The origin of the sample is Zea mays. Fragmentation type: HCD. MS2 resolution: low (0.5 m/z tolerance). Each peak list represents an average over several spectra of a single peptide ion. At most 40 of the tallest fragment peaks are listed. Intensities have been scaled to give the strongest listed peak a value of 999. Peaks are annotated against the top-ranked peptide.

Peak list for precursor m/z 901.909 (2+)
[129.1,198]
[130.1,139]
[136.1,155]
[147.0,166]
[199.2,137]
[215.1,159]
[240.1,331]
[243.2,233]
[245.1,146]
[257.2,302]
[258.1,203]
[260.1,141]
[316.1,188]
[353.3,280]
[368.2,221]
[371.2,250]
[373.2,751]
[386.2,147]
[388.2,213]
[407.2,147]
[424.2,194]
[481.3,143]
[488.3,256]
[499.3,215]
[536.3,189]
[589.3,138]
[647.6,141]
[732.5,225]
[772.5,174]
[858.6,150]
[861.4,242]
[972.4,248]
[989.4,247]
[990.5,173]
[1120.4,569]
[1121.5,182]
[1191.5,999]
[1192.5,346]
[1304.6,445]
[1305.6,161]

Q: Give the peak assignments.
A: y1 +K = 147.0, y3 +PE = 373.2, y4 +D = 488.3, y6 +ED = 732.5, y7 +E = 861.4, y8 +Q = 989.4, y9 +M = 1120.4, y10 +A = 1191.5, y11 +L = 1304.6, b2 +IE = 243.2, b3 +Q = 371.2, b4 +Q = 499.3, y1-H2O = 129.1, y8-NH3 = 972.4, b3-H2O = 353.3, b4-H2O = 481.3, a2 = 215.1, y8 iso1 = 990.5, y9 iso1 = 1121.5, y10 iso1 = 1192.5, y11 iso1 = 1305.6

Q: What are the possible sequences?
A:
* IEQQLAMQEEDDPEK | 99%

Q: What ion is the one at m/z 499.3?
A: m/z 499.3 is assigned as b4, that is, the first 4 residues (IEQQ), charge 1+.